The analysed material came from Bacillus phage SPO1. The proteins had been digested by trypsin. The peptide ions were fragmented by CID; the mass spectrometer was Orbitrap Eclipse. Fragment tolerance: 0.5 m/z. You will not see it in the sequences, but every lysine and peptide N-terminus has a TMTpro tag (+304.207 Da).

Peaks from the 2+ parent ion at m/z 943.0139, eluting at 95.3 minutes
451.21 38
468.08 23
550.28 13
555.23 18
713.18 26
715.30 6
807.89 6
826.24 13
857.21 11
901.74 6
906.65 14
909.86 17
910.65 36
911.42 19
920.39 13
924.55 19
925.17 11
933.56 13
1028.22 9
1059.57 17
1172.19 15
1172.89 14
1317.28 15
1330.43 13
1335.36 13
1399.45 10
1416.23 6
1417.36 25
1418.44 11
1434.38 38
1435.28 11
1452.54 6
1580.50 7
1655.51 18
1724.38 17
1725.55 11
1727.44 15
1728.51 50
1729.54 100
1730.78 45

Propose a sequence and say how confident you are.
* YSGTLDSGSYVK | 0.99

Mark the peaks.
451.21 is y1, 468.08 is b1, 550.28 is y2, 555.23 is b2, 713.18 is b4 or y3, 826.24 is b5, 857.21 is y5, 1028.22 is b7, 1059.57 is y7, 1172.19 is b9 or y8, 1317.28 is b10-18, 1330.43 is y10, 1335.36 is b10, 1399.45 is y11-18, 1417.36 is y11, 1418.44 is y11 M+1, 1434.38 is b11, 1435.28 is b11 M+1

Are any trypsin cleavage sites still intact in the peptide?
None present.